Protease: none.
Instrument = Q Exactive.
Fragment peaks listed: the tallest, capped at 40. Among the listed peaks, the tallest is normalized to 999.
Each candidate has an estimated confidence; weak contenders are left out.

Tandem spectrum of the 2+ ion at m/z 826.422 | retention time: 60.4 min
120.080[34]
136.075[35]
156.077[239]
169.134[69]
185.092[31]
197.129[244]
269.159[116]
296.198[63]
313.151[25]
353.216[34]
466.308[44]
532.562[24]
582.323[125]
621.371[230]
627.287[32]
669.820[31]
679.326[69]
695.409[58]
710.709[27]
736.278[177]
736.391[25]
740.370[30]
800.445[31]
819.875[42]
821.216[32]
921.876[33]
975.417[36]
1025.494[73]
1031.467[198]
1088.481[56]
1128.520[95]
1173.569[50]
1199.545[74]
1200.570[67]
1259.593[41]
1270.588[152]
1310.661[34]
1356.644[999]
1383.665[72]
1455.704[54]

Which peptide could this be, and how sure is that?
VPVPSFSDSDPAAIIH
Confidence: near certain

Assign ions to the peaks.
- immonium F, 120.08
- y1, 156.08
- a2, 169.13
- int. PS, 185.09
- b2, 197.13
- y2, 269.16
- b3, 296.20
- int. PAAI, 353.22
- y6, 621.37
- y13-H2O^2, 669.82
- y7, 736.39
- y10, 1025.49
- b10, 1031.47
- b11, 1128.52
- b12, 1199.55
- y12, 1259.59
- b13, 1270.59
- y13, 1356.64
- b14, 1383.67
- y14, 1455.70